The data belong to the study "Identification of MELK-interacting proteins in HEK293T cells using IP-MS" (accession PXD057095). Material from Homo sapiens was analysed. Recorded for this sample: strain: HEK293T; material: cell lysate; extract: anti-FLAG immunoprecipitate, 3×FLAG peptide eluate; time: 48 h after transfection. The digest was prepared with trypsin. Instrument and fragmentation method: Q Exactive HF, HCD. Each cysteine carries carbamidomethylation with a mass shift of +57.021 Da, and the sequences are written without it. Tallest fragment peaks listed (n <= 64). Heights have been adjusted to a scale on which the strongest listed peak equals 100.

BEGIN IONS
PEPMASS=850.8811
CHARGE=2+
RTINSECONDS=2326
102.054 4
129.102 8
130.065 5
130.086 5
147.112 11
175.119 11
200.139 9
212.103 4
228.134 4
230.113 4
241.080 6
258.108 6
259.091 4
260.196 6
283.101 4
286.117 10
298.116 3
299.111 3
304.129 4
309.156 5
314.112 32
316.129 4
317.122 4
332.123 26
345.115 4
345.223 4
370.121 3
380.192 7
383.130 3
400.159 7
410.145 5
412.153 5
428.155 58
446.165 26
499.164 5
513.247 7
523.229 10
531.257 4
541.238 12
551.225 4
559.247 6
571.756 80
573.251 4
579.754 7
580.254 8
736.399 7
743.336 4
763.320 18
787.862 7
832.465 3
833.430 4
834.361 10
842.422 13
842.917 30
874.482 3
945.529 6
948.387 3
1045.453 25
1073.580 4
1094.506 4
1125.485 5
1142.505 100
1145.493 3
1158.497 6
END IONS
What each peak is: 102.054 = a1, 175.119 = y1, 200.139 = internal NL-CO, 212.103 = internal PN, 228.134 = internal NL, 304.129 = a2, 309.156 = internal PPN, 314.112 = b2-H2O, 317.122 = internal W(+15.99)N, 332.123 = b2, 380.192 = internal PPNA, 428.155 = b3-H2O, 446.165 = b3, 523.229 = y9++, 531.257 = a4, 541.238 = b4-H2O, 559.247 = b4, 571.756 = y10++, 763.320 = y6, 834.361 = y7, 1045.453 = y9, 1125.485 = y10-NH3, 1142.505 = y10
Proposed sequence: EW(+15.99)NLPPNAPACMER
Chance of being right: 0.75